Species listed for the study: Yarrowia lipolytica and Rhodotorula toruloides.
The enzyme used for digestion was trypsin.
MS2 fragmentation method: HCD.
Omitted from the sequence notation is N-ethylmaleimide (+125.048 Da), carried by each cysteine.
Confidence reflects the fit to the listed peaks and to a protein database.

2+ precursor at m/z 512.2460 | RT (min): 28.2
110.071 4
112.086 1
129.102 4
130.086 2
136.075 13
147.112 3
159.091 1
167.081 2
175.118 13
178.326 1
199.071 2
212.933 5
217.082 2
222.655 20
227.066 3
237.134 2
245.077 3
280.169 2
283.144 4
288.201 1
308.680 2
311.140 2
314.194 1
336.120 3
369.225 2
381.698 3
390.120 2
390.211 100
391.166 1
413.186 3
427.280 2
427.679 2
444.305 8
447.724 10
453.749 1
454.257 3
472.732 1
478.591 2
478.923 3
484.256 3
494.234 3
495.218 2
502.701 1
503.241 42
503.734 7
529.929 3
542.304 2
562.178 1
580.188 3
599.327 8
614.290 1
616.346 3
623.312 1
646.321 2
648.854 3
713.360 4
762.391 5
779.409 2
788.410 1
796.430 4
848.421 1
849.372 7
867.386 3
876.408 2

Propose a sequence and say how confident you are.
* EDYGDIRR (firm)

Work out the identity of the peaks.
175.12 = y1; 444.31 = y3; 280.17 = y4++; 616.35 = y5; 308.68 = y5++; 779.41 = y6; 390.21 = y6++; 447.72 = y7++; 245.08 = b2; 580.19 = b5; 849.37 = b7; 314.19 = y2-NH3; 427.28 = y3-NH3; 542.30 = y4-NH3; 599.33 = y5-NH3; 762.39 = y6-NH3; 381.70 = y6-NH3++; 227.07 = b2-H2O; 562.18 = b5-H2O; 217.08 = a2; 503.24 = p-H2O++; 503.73 = p-NH3++; 336.12 = int. DYG; 112.09 = imm(R-NH3); 136.08 = imm(Y)

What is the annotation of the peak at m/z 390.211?
The signal at m/z 390.211 is annotated y6++: the last 6 residues (YGDIRR), charge 2+.

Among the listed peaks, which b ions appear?
b2, b5 and b7.

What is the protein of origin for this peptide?
BY PROTMAP: gi|472580781|gb|EMS18554.1| chitin synthase activator [Rhodosporidium toruloides NP11] gi|647399817|emb|CDR44785.1| RHTO0S10e00474g1_1 [Rhodosporidium toruloides] (FGENESH: predicted gene_2.152, A0A0K3C8Z2, Rhodotorula toruloides), residues 373 to 380 (not unique: other genes encoding it, 3).